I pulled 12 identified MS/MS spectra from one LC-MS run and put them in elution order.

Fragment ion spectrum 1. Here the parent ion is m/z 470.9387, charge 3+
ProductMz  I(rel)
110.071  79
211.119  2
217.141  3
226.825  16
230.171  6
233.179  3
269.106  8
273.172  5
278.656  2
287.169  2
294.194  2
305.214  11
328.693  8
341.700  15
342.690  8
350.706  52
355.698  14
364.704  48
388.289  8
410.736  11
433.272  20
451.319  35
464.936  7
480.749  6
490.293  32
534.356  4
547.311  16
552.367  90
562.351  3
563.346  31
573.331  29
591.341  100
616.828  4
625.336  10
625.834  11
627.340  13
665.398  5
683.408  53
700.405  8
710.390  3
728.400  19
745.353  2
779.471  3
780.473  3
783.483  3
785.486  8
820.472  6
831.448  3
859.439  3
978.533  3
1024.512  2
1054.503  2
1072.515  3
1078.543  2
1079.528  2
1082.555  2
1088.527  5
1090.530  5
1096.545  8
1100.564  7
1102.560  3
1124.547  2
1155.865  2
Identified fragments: 451.319 (y1), 552.367 (y2), 683.408 (y3), 820.472 (y4), 410.736 (y4++), 978.533 (y6), 433.272 (b1), 490.293 (b2), 591.341 (b3), 728.400 (b4), 364.704 (b4++), 859.439 (b5), 480.749 (b6++), 534.356 (y2-H2O), 665.398 (y3-H2O), 573.331 (b3-H2O), 710.390 (b4-H2O), 355.698 (b4-H2O++), 563.346 (a3), 700.405 (a4), 831.448 (a5), 464.936 (p-H2O+++), 269.106 (int HM), 110.071 (immonium H), 305.214 (intact tag)
Match: [TMTpro]-QGTHMTK[TMTpro]
Conf.: firm, 99%

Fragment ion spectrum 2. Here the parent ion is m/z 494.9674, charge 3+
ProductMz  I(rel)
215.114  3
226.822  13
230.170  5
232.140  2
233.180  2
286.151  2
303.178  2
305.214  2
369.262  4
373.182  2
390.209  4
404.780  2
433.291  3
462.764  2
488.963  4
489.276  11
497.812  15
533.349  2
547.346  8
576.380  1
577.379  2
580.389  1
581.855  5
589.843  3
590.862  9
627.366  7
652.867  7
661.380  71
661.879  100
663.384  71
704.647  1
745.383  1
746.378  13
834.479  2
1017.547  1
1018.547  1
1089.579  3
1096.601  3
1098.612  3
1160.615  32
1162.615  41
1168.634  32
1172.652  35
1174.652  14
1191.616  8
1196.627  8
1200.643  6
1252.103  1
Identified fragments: 232.140 (y2), 303.178 (y3), 390.209 (y4), 489.276 (y5), 746.378 (y8), 369.262 (b1++), 404.780 (b2++), 433.291 (b3++), 497.812 (b4++), 547.346 (b5++), 590.862 (b6++), 215.114 (y2-NH3), 286.151 (y3-NH3), 373.182 (y4-NH3), 581.855 (b6-H2O++), 488.963 (p-H2O+++), 305.214 (intact tag)
Match: [TMTpro]-K[TMTpro]AGEVSAGR
Conf.: firm, 99%

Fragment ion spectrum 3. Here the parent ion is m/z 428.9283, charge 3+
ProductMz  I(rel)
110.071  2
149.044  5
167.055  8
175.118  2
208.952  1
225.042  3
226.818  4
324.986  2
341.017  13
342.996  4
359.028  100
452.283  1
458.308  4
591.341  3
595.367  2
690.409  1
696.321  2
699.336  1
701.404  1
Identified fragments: 175.118 (y1), 458.308 (y4), 595.367 (y5), 591.341 (b3), 690.409 (b4), 110.071 (immonium H)
Match: [TMTpro]-ATNVHAVLR
Conf.: good, 90%

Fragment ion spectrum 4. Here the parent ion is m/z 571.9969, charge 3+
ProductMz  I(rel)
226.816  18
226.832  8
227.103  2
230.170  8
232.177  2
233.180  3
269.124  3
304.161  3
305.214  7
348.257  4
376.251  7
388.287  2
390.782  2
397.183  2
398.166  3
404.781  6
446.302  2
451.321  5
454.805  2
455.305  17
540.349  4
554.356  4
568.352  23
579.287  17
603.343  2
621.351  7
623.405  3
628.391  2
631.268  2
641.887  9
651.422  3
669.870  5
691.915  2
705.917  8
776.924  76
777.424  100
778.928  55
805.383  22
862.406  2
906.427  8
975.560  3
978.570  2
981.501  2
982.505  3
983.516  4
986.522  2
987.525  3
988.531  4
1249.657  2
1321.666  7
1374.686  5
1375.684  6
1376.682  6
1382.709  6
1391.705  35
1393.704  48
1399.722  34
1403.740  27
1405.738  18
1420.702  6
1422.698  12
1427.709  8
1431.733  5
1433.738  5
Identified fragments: 304.161 (y2), 579.287 (y4), 805.383 (y6), 906.427 (y7), 669.870 (y8++), 376.251 (b1), 404.781 (b2++), 455.305 (b3++), 568.352 (b5++), 641.887 (b6++), 705.917 (b7++), 446.302 (b3-H2O++), 348.257 (a1), 305.214 (intact tag)
Match: [TMTpro]-AK[TMTpro]TPEFQER
Conf.: firm, 99%

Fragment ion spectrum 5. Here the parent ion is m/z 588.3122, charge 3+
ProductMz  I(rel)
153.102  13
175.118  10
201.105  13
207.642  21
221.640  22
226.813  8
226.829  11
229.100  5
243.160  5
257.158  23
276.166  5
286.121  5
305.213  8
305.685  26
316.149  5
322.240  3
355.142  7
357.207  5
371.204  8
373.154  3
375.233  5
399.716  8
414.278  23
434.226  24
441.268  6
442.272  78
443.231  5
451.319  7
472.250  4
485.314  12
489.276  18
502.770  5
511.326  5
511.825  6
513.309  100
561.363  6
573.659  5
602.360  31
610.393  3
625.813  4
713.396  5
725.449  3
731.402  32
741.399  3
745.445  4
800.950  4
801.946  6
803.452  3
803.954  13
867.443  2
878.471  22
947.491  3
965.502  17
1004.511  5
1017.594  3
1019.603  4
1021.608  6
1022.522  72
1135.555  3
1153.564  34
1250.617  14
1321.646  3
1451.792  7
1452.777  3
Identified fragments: 175.118 (y1), 276.166 (y2), 375.233 (y3), 489.276 (y4), 602.360 (y5), 731.402 (y6), 878.471 (y7), 965.502 (y8), 1022.522 (y9), 1153.564 (y10), 1250.617 (y11), 625.813 (y11++), 1321.646 (y12), 442.272 (b1), 221.640 (b1++), 513.309 (b2), 257.158 (b2++), 305.685 (b3++), 741.399 (b4), 371.204 (b4++), 399.716 (b5++), 443.231 (b6++), 472.250 (y4-NH3), 713.396 (y6-H2O), 947.491 (y8-H2O), 1004.511 (y9-H2O), 1135.555 (y10-H2O), 867.443 (b6-H2O), 434.226 (b6-H2O++), 414.278 (a1), 485.314 (a2), 201.105 (int PM-CO), 229.100 (int PM), 286.121 (int PMG), 373.154 (int PMGS), 305.213 (intact tag)
Match: [TMTpro]-HAPMGSFEINVTR
Conf.: firm, 99%

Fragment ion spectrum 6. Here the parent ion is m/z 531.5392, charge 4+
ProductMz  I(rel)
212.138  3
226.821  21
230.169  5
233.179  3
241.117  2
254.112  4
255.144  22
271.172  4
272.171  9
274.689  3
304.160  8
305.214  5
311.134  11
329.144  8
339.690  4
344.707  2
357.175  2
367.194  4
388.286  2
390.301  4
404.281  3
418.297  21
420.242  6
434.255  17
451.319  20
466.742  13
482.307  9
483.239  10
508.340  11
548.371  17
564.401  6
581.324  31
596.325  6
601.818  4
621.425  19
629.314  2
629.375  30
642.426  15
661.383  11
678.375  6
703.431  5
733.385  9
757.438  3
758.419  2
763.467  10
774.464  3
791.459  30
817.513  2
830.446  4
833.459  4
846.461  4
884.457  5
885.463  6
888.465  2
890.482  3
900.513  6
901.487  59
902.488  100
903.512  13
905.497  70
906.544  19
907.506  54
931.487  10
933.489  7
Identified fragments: 483.239 (y4), 596.325 (y5), 733.385 (y6), 367.194 (y6++), 846.461 (y7), 601.818 (y11++), 418.297 (b1), 774.464 (b4), 757.438 (b4-NH3), 390.301 (a1), 305.214 (intact tag)
Match: [TMTpro]-ILQDM[Oxidation]GAEVIHLGHNR
Conf.: good, 90%

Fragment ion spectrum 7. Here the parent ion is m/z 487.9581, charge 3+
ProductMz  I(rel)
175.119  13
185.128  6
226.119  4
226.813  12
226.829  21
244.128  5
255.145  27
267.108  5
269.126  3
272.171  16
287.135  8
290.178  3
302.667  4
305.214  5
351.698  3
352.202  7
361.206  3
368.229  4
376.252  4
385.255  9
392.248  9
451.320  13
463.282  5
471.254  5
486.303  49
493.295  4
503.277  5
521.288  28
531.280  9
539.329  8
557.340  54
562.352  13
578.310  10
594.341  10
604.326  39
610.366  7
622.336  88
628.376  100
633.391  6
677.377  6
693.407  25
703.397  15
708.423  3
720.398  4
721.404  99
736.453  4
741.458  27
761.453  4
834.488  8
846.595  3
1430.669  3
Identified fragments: 175.119 (y1), 272.171 (y2), 385.255 (y3), 486.303 (y4), 557.340 (y5), 628.376 (y6), 741.458 (y7), 392.248 (b1), 521.288 (b2), 622.336 (b3), 721.404 (b4), 834.488 (b5), 255.145 (y2-NH3), 368.229 (y3-NH3), 539.329 (y5-H2O), 610.366 (y6-H2O), 503.277 (b2-H2O), 604.326 (b3-H2O), 703.397 (b4-H2O), 493.295 (a2), 594.341 (a3), 693.407 (a4), 185.128 (int IA), 226.119 (int AAT-H2O), 244.128 (int AAT), 305.214 (intact tag)
Match: [TMTpro]-SETVIAATLPR
Conf.: firm, 99%

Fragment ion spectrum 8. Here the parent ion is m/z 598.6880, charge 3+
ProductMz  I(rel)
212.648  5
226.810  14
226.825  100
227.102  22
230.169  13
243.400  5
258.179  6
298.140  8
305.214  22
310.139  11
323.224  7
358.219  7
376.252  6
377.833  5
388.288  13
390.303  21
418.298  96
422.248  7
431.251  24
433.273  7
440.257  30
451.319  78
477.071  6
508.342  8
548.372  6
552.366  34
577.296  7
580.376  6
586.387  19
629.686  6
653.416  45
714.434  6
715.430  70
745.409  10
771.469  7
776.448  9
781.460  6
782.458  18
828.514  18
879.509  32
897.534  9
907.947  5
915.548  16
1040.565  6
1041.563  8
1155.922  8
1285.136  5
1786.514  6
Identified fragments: 451.319 (y1), 552.366 (y2), 653.416 (y3), 782.458 (y4), 879.509 (y5), 440.257 (y5++), 418.298 (b1), 586.387 (b3), 715.430 (b4), 828.514 (b5), 915.548 (b6), 431.251 (y5-H2O++), 897.534 (b6-H2O), 390.303 (a1), 227.102 (int PE), 298.140 (int PAE), 305.214 (intact tag)
Match: [TMTpro]-IPAELSPETTK[TMTpro]
Conf.: firm, 99%

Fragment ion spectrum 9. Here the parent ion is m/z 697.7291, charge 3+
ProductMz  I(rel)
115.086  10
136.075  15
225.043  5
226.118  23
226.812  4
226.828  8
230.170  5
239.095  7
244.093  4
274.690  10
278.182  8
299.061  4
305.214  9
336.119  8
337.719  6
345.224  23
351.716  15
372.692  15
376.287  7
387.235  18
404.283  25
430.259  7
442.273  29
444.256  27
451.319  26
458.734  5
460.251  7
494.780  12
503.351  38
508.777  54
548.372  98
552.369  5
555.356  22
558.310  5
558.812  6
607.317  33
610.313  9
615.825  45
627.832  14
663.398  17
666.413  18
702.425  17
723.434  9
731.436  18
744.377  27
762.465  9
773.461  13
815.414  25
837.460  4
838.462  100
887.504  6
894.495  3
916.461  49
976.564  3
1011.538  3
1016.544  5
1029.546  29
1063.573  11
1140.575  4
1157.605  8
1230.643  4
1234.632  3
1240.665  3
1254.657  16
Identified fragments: 451.319 (y1), 548.372 (y2), 274.690 (y2++), 663.398 (y3), 762.465 (y4), 976.564 (y6), 442.273 (b1), 555.356 (b2), 278.182 (b2++), 702.425 (b3), 351.716 (b3++), 773.461 (b4), 387.235 (b4++), 887.504 (b5), 444.256 (b5++), 1016.544 (b6), 508.777 (b6++), 558.310 (b7++), 1230.643 (b8), 615.825 (b8++), 607.317 (b8-NH3++), 244.093 (int NE), 305.214 (intact tag), 558.812 (b7++ isotope)
Match: [TMTpro]-HLFANEVDVVDPK[TMTpro]
Conf.: firm, 99%
Further peaks fit a co-eluting peptide: [TMTpro]-VVYGDPQLTAHFDAVR (3+), giving 345.224 (y3), 460.251 (y4), 503.351 (b2), 666.413 (b3), 723.434 (b4), 744.377 (y6), 815.414 (y7), 838.462 (b5), 916.461 (y8), 1029.546 (y9), 1063.573 (b7), 1157.605 (y10), 1254.657 (y11)

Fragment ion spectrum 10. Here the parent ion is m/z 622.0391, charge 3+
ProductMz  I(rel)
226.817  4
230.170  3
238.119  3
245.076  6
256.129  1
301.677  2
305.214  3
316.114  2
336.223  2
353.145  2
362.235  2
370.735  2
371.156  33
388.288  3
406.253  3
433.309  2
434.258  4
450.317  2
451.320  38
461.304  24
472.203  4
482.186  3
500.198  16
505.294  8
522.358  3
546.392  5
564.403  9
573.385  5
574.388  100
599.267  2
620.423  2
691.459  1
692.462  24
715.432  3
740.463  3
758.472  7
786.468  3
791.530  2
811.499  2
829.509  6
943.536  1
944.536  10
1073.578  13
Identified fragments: 451.320 (y1), 564.403 (y2), 692.462 (y4), 791.530 (y5), 362.235 (b1), 461.304 (b2), 574.388 (b3), 758.472 (b5), 829.509 (b6), 944.536 (b7), 1073.578 (b8), 740.463 (b5-H2O), 811.499 (b6-H2O), 433.309 (a2), 546.392 (a3), 238.119 (int PSA-H2O), 245.076 (int DE), 256.129 (int PSA), 316.114 (int ADE), 371.156 (int PSAD), 500.198 (int PSADE), 599.267 (int PSADEV), 305.214 (intact tag)
Match: [TMTpro]-GVIPSADEVAGLK[TMTpro]
Conf.: firm, 99%

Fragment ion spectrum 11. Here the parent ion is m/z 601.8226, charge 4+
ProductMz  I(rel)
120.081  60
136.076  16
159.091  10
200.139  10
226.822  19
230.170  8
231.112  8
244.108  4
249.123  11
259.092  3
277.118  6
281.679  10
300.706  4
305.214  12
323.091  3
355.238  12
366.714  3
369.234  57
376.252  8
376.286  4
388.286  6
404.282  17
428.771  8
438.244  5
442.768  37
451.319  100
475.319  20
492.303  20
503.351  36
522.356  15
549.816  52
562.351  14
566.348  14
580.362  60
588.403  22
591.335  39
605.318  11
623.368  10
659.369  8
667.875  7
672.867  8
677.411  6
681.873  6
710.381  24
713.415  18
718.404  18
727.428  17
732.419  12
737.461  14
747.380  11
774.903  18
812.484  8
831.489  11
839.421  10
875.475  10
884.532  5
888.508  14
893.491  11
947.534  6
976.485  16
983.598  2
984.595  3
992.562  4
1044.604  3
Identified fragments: 451.319 (y1), 580.362 (y2), 727.428 (y3), 404.282 (b1), 503.351 (b2), 737.461 (b4), 369.234 (b4++), 884.532 (b5), 442.768 (b5++), 983.598 (b6), 492.303 (b6++), 549.816 (b7++), 681.873 (b9++), 710.381 (b10++), 774.903 (b11++), 839.421 (b12++), 562.351 (y2-H2O), 281.679 (y2-H2O++), 591.335 (b8-H2O++), 672.867 (b9-H2O++), 376.286 (a1), 249.123 (int EF-CO), 259.092 (int EE), 277.118 (int EF), 120.081 (immonium F), 136.076 (immonium Y), 305.214 (intact tag), 984.595 (b6 isotope)
Match: [TMTpro]-VVPHFVDTYGEEFEK[TMTpro]
Conf.: firm, 99%
Further peaks fit a co-eluting peptide: [TMTpro]-ASTLDTVVFDK[TMTpro] (3+), giving 566.348 (y2), 677.411 (b4), 713.415 (y3), 812.484 (y4), 893.491 (b6), 992.562 (b7)

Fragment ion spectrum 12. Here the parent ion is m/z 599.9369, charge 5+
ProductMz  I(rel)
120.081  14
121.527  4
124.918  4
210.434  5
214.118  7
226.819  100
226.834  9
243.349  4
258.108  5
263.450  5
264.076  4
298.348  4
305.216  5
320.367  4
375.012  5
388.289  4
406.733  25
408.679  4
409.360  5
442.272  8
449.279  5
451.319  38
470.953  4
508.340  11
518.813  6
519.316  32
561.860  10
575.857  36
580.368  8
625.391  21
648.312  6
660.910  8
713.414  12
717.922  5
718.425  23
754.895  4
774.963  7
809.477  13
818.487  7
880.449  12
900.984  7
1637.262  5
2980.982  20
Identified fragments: 451.319 (y1), 713.414 (y3), 519.316 (b5++), 575.857 (b6++), 625.391 (b7++), 660.910 (b8++), 718.425 (b9++), 774.963 (b10++), 818.487 (b11++), 809.477 (y4-NH3), 120.081 (immonium F), 305.216 (intact tag)
Match: [TMTpro]-K[TMTpro]GGGEIVADLSYQAGDIDFK[TMTpro]
Conf.: good, 90%

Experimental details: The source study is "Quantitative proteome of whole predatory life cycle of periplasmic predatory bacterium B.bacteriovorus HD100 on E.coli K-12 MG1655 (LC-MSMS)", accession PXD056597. Sample: Bdellovibrio bacteriovorus HD100. Peptides were produced with trypsin as the protease. Note that the instrument was Orbitrap Fusion Lumos.